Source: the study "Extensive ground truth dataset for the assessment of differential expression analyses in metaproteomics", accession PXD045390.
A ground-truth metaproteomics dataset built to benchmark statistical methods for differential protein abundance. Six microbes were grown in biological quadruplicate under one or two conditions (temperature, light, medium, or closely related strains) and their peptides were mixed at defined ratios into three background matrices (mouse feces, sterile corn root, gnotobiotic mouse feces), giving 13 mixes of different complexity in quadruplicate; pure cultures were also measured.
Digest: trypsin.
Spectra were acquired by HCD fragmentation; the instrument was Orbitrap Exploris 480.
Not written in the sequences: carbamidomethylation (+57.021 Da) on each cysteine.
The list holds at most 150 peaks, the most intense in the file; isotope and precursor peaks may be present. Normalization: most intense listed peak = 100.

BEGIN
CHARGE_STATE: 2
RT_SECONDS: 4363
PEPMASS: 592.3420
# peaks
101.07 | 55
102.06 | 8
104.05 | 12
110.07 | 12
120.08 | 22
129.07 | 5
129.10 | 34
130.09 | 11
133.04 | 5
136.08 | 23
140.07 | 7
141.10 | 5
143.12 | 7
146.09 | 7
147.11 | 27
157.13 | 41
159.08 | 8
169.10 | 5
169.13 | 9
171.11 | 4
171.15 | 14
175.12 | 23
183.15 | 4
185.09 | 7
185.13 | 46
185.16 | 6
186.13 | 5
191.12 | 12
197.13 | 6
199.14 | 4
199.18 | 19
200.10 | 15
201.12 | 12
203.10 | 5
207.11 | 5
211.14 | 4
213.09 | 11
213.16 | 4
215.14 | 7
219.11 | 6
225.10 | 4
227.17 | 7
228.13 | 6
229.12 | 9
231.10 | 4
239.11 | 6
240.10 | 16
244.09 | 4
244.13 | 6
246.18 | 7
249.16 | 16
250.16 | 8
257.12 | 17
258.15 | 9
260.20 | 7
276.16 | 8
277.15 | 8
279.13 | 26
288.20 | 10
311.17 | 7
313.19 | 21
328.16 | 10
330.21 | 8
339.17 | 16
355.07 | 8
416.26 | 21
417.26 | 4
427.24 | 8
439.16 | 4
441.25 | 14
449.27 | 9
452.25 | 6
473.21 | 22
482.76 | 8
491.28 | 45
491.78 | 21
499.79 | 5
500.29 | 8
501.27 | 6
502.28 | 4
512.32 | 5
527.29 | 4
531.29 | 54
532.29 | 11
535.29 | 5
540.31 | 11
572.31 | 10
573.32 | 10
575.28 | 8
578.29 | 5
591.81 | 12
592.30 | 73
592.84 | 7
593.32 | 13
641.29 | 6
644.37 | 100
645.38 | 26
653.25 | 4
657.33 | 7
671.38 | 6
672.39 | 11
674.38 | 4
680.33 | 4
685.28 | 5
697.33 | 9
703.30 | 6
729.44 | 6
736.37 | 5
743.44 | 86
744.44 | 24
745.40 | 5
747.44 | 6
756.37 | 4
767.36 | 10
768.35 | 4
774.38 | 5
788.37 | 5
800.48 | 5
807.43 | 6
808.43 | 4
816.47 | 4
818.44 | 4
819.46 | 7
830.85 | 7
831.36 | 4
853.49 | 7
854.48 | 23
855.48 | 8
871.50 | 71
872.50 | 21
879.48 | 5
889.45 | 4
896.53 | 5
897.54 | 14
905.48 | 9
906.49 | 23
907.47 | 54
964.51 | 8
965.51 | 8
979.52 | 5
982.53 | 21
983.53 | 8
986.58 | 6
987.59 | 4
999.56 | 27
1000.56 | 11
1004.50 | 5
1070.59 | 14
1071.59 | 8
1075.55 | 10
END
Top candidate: LAQQVIDQLR (very strong, 99%)
Chemical formula: C51H90N16O16 | Mass error: -2.2 ppm | Explained intensity: 48%
Assigned peaks:
- Q immonium, 101.07
- a2, 157.13
- y1, 175.12
- b2, 185.13
- internal-VI-CO, 185.16
- b2 M+1, 186.13
- internal-AQ, 200.10
- internal-ID-CO, 201.12
- internal-VI, 213.16
- internal-QV, 228.13
- internal-ID, 229.12
- internal-DQ, 244.09
- internal-QQ, 257.12
- y2, 288.20
- b3, 313.19
- internal-AQQ, 328.16
- y3, 416.26
- y3 M+1, 417.26
- b4, 441.25
- y8-H2O^2+, 491.28
- y8-H2O^2+ M+1, 491.78
- a5, 512.32
- y9-NH3^2+, 527.29
- y4, 531.29
- y4 M+1, 532.29
- b5, 540.31
- y5, 644.37
- y5 M+1, 645.38
- y6, 743.44
- y6 M+1, 744.44
- y7-H2O, 853.49
- y7-NH3, 854.48
- y7-NH3 M+1, 855.48
- y7, 871.50
- y7 M+1, 872.50
- y8-NH3, 982.53
- y8-NH3 M+1, 983.53
- y8, 999.56
- y8 M+1, 1000.56
- y9, 1070.59
- y9 M+1, 1071.59